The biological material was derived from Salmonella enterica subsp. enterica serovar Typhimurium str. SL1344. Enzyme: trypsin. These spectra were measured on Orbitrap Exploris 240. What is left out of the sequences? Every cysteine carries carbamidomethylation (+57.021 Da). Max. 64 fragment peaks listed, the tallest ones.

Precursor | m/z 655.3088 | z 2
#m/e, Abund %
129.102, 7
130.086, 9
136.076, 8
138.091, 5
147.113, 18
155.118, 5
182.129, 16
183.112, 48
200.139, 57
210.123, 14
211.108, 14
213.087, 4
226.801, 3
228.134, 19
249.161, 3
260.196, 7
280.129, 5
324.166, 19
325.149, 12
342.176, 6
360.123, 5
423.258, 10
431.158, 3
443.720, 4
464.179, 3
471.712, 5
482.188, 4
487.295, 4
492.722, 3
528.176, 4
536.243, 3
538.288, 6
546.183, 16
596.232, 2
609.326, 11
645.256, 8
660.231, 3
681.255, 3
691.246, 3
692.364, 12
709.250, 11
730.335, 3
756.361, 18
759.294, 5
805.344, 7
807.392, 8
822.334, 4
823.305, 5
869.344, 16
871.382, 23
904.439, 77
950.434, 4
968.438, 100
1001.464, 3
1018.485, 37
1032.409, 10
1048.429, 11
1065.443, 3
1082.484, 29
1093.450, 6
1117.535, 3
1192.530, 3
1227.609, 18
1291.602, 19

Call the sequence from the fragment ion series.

The uncharged mass of the precursor at m/z 655.3088 (2+) is 1308.603 Da.

y series | from C-terminus | start H2O + H+ (19.018):
y1 147.113: +128.095 = K
y2 260.196: +113.083 = L/I
y3 423.258: +163.062 = Y
y4 538.288: +115.030 = D
y5 609.326: +71.038 = A
y6 756.361: +147.035 = M(+15.99)
y7 871.382: +115.021 = D
y8 968.438: +97.056 = P
y9 1082.484: +114.046 = N
Whole peptide (MH+) minus the last y ion: 227.13 = maybe A + R, or L/I + N, or Q + V; order not shown

b series read N-terminus first; origin at a proton (1.007):
b2 228.134: +227.127 = maybe A + R, or L/I + N, or Q + V; order not shown
b3 342.176: +114.042 = N

Together the steps give (227.127 Da)NPDM(+15.99)ADYLK, with each open stretch written as its mass. L is written for L/I.

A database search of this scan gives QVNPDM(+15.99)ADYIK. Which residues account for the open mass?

227.127 Da is QV, whose residues add up to 227.127.
Total: 1308.602 Da calculated, 1308.603 Da from the precursor.

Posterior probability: 99%
Ion assignments: y8 (968.438), y8-64 (904.439), a2 (200.139), y9-64 (1018.485), y9 (1082.484), y7 (871.382), b2 (228.134), b3-18 (324.166), y1 (147.113), y6 (756.361), internal PDM(+15.99)AD (546.183), b8-18 (869.344), b2-18 (210.123), b2-17 (211.108), b3-17 (325.149), y6-64 (692.364), y5 (609.326), internal PDM(+15.99)ADY (709.250), b9-18 (1032.409), y3 (423.258), y1-17 (130.086), y7-64 (807.392), immonium Y (136.076), y2 (260.196), y1-18 (129.102), y4 (538.288), b3 (342.176), internal PDM(+15.99) (360.123), internal PD (213.087), y8-18 (950.434), internal PDM(+15.99)A (431.158), b5-18 (536.243), y9-17 (1065.443)